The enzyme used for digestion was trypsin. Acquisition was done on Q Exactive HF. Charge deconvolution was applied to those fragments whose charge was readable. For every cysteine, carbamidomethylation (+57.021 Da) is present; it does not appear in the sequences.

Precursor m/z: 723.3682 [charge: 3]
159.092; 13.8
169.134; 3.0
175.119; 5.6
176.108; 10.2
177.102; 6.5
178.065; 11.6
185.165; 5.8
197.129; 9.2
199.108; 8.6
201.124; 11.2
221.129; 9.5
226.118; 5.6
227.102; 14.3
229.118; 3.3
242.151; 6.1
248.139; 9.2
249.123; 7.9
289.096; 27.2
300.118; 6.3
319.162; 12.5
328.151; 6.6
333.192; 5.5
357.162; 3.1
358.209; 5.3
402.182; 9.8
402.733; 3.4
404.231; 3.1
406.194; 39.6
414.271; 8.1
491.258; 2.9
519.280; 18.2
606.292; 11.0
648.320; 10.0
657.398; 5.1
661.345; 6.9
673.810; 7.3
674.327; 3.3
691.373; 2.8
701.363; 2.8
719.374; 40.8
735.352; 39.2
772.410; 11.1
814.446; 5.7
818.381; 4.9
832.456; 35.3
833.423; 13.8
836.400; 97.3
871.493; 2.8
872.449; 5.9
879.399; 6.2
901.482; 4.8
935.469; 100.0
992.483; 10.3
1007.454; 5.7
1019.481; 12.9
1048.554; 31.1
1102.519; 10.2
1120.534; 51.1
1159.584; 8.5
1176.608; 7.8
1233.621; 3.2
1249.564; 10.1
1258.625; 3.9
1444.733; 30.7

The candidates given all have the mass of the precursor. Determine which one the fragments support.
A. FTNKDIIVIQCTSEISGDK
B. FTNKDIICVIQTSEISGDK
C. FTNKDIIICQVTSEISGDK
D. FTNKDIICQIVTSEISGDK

Answer: D (FTNKDIICQIVTSEISGDK).

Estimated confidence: firm
Peaks accounted for:
int VT: 201.124
a2: 221.129
int DI: 229.118
int QI: 242.151
b2: 249.123
int CQ: 289.096
y3: 319.162
int ICQ: 402.182
y4: 406.194
b4: 491.258
y5: 519.280
b5: 606.292
y6: 648.320
a6: 691.373
b6-H2O: 701.363
b6: 719.374
y7: 735.352
b7-H2O: 814.446
y8-H2O: 818.381
b7: 832.456
y8: 836.400
y9: 935.469
b8: 992.483
y10: 1048.554
b9: 1120.534
y11-NH3: 1159.584
y11: 1176.608
b10: 1233.621